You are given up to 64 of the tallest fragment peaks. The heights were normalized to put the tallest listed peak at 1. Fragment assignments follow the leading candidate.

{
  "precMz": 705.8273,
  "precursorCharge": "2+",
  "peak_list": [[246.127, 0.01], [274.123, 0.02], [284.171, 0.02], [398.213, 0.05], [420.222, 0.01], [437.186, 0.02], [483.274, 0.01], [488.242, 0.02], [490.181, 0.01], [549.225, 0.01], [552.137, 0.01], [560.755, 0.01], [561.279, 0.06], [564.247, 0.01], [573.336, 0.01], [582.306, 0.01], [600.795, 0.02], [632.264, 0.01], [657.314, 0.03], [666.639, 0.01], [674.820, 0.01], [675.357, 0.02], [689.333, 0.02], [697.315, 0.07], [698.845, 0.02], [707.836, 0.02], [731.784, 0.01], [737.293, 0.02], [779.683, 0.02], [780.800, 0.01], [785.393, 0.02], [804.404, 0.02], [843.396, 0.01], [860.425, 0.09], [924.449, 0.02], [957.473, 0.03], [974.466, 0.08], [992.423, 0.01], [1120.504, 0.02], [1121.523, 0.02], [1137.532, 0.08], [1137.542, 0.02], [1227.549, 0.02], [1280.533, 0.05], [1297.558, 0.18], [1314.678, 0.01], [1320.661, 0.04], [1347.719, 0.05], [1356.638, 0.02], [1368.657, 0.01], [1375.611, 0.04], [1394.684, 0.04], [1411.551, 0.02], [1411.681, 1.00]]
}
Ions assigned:
284.171: y2 +HK
398.213: y3 +N
561.279: y4 +Y
860.425: y7 +GEI
974.466: y8 +N
1137.532: y9 +Y
1297.558: y10 +C(+57.02)
274.123: b2 +LC(+57.02)
437.186: b3 +Y
737.293: b6 +NGE
785.393: y6-H2O
843.396: y7-NH3
1120.504: y9-NH3
560.755: y9-NH3(2+)
1280.533: y10-NH3
246.127: a2
697.315: precursor-NH3(2+)
Possible sequences:
#1 LC(+57.02)YNGEIYNHK - 99%
Elemental formula: C62H91N17O19S | Theoretical neutral mass: 1409.6398 Da | Precursor mass error: +0.2 ppm | Matched intensity: 32% | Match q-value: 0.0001 | Observed mass: 1409.640 Da | Order not shown by the fragments: G5-E6, H10-K11

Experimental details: The sample was sourced from Mus musculus. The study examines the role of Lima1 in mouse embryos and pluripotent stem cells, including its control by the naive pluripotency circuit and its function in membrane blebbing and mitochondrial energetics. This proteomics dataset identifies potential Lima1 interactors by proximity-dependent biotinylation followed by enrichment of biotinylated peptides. Proximity-biotinylated lysates (1 mg) digested with LysC/trypsin; biotinylated peptides enriched with anti-biotin antibody beads; C18 Stage tips; nanoElute C18 90 min gradient; timsTOF Pro positive mode PASEF. For digestion, trypsin was used. Mass spectrometer used: timsTOF Pro. Fragment m/z values are singly charged equivalents where a charge could be assigned, and as recorded otherwise.